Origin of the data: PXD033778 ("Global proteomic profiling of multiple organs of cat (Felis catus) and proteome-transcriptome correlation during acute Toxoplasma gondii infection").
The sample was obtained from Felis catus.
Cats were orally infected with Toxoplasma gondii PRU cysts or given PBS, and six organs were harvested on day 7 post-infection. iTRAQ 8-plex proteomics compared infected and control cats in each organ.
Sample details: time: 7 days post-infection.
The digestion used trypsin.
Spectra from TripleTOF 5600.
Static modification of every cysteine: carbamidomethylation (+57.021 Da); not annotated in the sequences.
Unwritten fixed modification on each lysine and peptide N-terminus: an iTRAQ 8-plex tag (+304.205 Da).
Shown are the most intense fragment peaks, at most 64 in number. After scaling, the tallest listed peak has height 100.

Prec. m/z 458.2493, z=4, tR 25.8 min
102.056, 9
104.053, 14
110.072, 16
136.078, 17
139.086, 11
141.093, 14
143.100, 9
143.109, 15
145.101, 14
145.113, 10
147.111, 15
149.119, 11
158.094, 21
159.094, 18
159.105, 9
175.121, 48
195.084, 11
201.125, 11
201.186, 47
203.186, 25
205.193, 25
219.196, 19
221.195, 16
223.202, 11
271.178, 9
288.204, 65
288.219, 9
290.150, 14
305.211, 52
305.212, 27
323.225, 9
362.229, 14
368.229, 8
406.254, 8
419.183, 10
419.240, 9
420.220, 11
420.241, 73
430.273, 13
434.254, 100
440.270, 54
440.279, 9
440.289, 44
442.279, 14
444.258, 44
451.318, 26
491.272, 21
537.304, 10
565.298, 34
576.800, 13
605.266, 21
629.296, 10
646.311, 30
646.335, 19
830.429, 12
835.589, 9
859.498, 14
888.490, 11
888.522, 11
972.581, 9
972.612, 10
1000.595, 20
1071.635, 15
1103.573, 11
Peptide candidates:
* EMIDKWEDR (prob. 0.99)
Modified residues: only the fixed ones
Molecular formula: C66[13C]14H128N20[15N]2O24S
Monoisotopic mass: 1828.9603 Da
Mass error: +4.3 ppm
Bonds covered: 7 of 8
Source protein: Spectrin beta chain (SPTBN1, A0ABI7VQT8)
Location: 2003-2011
Measured neutral mass: 1828.968 Da
Order not fixed by the main ion series: D4-K5
Peak identities:
- 102.056: imm(E)
- 104.053: imm(M)
- 158.094: y1-NH3
- 159.094: imm(W)
- 175.121: y1
- 290.150: y2
- 305.212: intact tag
- 406.254: a1
- 419.183: y3
- 434.254: b1
- 537.304: a2
- 565.298: b2
- 576.800: y6^2
- 605.266: y4